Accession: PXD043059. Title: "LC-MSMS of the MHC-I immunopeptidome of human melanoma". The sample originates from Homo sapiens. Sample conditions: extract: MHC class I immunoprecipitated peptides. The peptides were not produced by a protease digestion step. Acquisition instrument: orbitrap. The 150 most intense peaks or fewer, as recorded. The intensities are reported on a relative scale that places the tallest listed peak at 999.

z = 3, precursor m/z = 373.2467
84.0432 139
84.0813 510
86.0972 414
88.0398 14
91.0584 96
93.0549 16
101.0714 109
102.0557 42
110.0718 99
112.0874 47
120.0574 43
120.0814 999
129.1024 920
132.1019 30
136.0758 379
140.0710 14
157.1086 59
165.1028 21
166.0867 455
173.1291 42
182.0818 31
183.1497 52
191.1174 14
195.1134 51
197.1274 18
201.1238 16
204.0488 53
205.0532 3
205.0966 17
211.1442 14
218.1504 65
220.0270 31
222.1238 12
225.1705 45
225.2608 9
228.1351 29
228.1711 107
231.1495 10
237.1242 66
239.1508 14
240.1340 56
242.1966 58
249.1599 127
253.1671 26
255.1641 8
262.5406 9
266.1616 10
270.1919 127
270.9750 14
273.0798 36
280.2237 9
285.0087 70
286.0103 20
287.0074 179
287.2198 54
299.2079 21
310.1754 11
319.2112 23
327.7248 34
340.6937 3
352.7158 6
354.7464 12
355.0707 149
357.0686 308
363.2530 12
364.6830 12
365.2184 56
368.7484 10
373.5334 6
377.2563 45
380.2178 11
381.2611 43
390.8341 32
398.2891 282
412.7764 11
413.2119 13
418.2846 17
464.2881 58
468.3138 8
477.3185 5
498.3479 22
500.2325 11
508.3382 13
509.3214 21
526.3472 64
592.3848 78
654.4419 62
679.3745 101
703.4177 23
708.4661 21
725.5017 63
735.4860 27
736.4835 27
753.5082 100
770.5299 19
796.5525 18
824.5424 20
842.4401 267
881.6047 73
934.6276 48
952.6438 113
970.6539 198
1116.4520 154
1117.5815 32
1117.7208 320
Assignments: {"166.0867": "y1", "237.1242": "y2", "365.2184": "y3", "464.2881": "y4", "592.3848": "y5", "270.1919": "b2", "398.2891": "b3", "526.3472": "b4", "654.4419": "b5", "327.7248": "b5++", "753.5082": "b6", "377.2563": "b6++", "881.6047": "b7", "952.6438": "b8", "703.4177": "y6-NH3", "253.1671": "b2-NH3", "381.2611": "b3-NH3", "508.3382": "b4-H2O", "509.3214": "b4-NH3", "255.1641": "b4-NH3++", "319.2112": "b5-NH3++", "736.4835": "b6-NH3", "368.7484": "b6-NH3++", "934.6276": "b8-H2O", "468.3138": "b8-NH3++", "242.1966": "a2", "1117.7208": "precursor", "299.2079": "internal VKA", "84.0432": "imm(Q-NH3)", "84.0813": "imm(K-NH3)", "86.0972": "imm(L/I)", "101.0714": "imm(Q)", "112.0874": "imm(R-NH3)", "120.0814": "imm(F)"}
Likeliest peptide: RLKQKVKAF
Est. probability: 0.99
PTMs: none
Precursor mass error: +4.6 ppm
Share of listed intensity explained: 50%
Bond coverage: 7 of 8
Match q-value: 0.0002
Source protein: Tetratricopeptide repeat protein 27 (TTC27, Q6P3X3)
Location: 607-615
Neutral mass: 1116.718 Da
Residues the ladder does not order: R1-L2